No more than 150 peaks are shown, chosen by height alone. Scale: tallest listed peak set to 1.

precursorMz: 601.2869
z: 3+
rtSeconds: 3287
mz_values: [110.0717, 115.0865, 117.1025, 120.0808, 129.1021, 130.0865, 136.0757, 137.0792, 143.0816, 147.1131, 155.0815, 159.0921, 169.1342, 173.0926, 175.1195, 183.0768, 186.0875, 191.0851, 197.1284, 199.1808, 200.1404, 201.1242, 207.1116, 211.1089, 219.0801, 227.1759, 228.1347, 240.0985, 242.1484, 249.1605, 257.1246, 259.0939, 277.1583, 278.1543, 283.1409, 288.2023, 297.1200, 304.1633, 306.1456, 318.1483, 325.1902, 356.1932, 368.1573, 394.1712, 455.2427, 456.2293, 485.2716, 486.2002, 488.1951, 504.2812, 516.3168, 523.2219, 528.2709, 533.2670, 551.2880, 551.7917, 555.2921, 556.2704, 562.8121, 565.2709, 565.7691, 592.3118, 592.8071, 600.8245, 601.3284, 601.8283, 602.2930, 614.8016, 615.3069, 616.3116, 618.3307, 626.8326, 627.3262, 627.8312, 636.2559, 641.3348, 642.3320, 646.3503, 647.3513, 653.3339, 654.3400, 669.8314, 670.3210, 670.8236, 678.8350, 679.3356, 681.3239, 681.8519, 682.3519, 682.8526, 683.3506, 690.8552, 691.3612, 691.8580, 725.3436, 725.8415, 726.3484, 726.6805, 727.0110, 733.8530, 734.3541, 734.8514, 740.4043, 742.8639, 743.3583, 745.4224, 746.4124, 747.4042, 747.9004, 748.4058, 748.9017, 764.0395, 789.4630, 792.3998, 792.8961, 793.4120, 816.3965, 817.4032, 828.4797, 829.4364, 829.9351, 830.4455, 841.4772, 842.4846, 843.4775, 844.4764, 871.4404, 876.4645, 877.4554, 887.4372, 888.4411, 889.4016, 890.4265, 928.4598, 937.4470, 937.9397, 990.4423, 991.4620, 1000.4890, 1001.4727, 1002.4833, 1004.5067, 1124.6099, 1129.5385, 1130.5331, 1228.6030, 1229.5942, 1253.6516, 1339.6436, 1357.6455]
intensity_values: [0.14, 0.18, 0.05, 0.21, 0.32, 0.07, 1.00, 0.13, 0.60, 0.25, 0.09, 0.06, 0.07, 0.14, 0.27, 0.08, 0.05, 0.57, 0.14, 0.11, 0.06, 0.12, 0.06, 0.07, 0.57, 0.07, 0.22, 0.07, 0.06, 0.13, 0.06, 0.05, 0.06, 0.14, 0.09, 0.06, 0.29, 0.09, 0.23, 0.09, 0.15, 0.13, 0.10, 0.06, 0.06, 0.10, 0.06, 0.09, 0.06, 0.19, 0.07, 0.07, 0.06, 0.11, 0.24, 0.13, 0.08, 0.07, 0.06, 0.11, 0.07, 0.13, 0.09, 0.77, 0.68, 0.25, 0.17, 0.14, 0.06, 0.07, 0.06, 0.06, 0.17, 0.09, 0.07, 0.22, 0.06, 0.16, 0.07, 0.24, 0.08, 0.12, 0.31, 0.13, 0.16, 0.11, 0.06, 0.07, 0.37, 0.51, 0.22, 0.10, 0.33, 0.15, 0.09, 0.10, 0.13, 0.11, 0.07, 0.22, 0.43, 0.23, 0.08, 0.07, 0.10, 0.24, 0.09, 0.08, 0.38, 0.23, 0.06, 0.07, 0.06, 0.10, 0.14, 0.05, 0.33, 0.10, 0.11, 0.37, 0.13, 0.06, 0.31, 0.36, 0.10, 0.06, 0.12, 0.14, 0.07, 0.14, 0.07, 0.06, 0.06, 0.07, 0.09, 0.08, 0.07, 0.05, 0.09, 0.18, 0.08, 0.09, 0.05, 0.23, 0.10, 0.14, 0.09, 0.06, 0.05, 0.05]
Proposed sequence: SMVQQVEEMVHTQQK
Estimated confidence: 90%
Competing matches: none close
Formula: C74H124N22O26S2
Calculated monoisotopic mass: 1800.8499 Da
Error: -6.1 ppm
Bond coverage: 11 of 14
Protein match: Palmdelphin (Palmd, Q9JHU2)
Residues: 331-345
Protein's organism: Mus musculus
Residues whose order the peaks leave open: S1-M2, T12-Q14
What each peak is:
147.1131 → y1
504.2812 → y4
641.3348 → y5
740.4043 → y6
871.4404 → y7
1000.4890 → y8
1129.5385 → y9
565.2709 → y9(2+)
1228.6030 → y10
614.8016 → y10(2+)
678.8350 → y11(2+)
742.8639 → y12(2+)
792.3998 → y13(2+)
219.0801 → b2
318.1483 → b3
129.1021 → y1-18
130.0865 → y1-17
556.2704 → y9-18(2+)
1339.6436 → y11-17
669.8314 → y11-18(2+)
670.3210 → y11-17(2+)
733.8530 → y12-18(2+)
734.3541 → y12-17(2+)
191.0851 → a2
356.1932 → int VQQ
110.0717 → imm H
565.7691 → y9(2+) iso1
615.3069 → y10(2+) iso1
670.8236 → y11-17(2+) iso1
679.3356 → y11(2+) iso1
734.8514 → y12-17(2+) iso1
792.8961 → y13(2+) iso1
1130.5331 → y9 iso1

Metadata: Origin (species): Mus musculus. Recorded for this sample: material: primary myoblasts; genotype: floxed control (Tnf flox); time: 2 days differentiation; extract: nuclear protein fraction. Peptides were produced with trypsin as the protease. Fragment spectra were generated by HCD and measured on Orbitrap Exploris 480.